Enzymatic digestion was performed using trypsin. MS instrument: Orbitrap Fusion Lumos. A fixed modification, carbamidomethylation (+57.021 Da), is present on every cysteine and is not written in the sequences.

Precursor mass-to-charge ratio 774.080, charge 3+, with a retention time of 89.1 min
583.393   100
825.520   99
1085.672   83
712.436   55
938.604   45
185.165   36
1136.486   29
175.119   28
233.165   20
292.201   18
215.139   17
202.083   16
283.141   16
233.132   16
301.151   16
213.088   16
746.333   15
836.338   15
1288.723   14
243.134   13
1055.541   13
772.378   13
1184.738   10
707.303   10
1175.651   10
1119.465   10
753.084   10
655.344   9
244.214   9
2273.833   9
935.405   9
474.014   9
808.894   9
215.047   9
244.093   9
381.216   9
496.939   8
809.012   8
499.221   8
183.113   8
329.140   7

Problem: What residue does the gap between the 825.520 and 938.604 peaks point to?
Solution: Observed 113.084, residue mass 113.084, matched to leucine or isoleucine (L/I).

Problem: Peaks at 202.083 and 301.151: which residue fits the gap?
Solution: It works out to 99.068, which fits valine (V) (residue mass 99.068).

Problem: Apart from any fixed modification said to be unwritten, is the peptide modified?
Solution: None.

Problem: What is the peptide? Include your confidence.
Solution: NSVTDQTFNEVFILEPLVVR
ID confidence: 0.99

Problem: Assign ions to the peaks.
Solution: 175.119 y1+, 202.083 b2+, 215.139 int(LE-CO), 243.134 int(LE), 244.093 int(DQ), 283.141 b3-H2O+, 292.201 y5++, 301.151 b3+, 583.393 y5+, 712.436 y6+, 746.333 b7+, 825.520 y7+, 938.604 y8+, 1085.672 y9+, 1119.465 b10-NH3+, 1136.486 b10+, 1184.738 y10+

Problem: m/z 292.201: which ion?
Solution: The peak at m/z 292.201 comes from y5++, that is, the last 5 residues (PLVVR), charge 2+.

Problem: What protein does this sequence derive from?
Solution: Uncharacterized protein (EHI_126970, C4LWX3), residues 379 to 398.

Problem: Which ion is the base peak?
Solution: At m/z 583.393 the ion is y5+, which denotes the last 5 residues (PLVVR), charge 1+.